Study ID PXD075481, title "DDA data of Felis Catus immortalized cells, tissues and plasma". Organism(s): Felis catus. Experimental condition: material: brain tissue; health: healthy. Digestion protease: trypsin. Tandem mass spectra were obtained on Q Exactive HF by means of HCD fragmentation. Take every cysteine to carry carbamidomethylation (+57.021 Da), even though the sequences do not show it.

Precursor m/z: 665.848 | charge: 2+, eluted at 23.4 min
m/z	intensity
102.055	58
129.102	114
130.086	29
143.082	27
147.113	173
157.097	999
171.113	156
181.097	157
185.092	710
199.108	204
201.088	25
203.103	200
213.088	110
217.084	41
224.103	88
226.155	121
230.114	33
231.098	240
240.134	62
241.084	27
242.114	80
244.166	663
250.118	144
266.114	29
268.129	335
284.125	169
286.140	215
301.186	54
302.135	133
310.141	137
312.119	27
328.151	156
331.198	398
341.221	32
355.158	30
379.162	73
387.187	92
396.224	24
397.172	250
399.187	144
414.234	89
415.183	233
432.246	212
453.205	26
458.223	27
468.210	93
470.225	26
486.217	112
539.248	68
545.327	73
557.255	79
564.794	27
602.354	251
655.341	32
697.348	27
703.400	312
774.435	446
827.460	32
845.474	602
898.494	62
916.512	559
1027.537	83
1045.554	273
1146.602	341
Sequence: SPTEAAATGLTSPK - 99%
PTMs: none; Formula: C56H95N15O22; Bond coverage: 12 of 13; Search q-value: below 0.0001; From protein: Neural cell adhesion molecule 1 (NCAM1, A0ABI7ZJP6); Location: 1001-1014; Taxon: Felis catus; Residues the ladder does not order: S1-P2
Peaks accounted for:
102.055	imm. E
129.102	y1-H2O
130.086	y1-NH3
143.082	AA internal
147.113	y1
157.097	a2
171.113	GL internal
181.097	PT-H2O internal
185.092	b2
199.108	PT internal
201.088	EA internal
203.103	TE-CO internal
213.088	TE-H2O internal
226.155	y2-H2O
230.114	ATG internal
231.098	TE internal
244.166	y2
268.129	b3-H2O
284.125	TEA-H2O internal
286.140	b3
302.135	TEA internal
310.141	PTE-H2O internal
328.151	PTE internal
331.198	y3
387.187	a4
397.172	b4-H2O
399.187	PTEA internal
414.234	y4-H2O
415.183	b4
432.246	y4
458.223	a5
468.210	b5-H2O
470.225	PTEAA internal
486.217	b5
539.248	b6-H2O
545.327	y5
557.255	b6
564.794	y12-H2O^2
602.354	y6
703.400	y7
774.435	y8
827.460	y9-H2O
845.474	y9
898.494	y10-H2O
916.512	y10
1027.537	y11-H2O
1045.554	y11
1146.602	y12